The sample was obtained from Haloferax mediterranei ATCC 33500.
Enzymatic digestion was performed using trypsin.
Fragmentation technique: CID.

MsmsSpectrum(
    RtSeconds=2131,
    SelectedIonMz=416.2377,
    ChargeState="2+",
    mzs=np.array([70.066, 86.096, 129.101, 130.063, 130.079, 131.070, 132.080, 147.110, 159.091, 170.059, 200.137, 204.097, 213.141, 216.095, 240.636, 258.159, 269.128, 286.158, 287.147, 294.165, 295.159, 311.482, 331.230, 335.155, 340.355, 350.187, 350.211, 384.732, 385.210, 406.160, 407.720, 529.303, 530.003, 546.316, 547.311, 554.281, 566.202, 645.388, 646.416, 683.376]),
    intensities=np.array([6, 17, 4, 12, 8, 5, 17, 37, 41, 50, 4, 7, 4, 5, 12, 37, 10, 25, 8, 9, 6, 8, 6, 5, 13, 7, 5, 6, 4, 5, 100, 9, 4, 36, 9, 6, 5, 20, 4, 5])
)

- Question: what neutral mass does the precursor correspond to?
  830.461 Da, found by subtracting 1.00728 from the m/z and multiplying the difference by 2.

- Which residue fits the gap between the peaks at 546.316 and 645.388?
  For a gap of 99.072, the match is valine (V), with residue mass 99.068.

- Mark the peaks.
  86.096 imm(L/I)
129.101 y1-H2O
159.091 imm(W)
258.159 a2
286.158 b2
331.230 y3
407.720 precursor-NH3++
529.303 y5-NH3
546.316 y5
554.281 b5-H2O
645.388 y6

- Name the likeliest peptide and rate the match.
  WVNTAIK
Chance of being right: 0.85
Next best: other (prob. 0.15)

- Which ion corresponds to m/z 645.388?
  Identity of m/z 645.388: y6 - the last 6 residues (VNTAIK), charge 1+.

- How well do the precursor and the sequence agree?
  m/z calculated: 416.2398. Resulting error: -5.0 ppm.

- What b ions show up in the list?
  b2.

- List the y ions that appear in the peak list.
  y3, y5 and y6.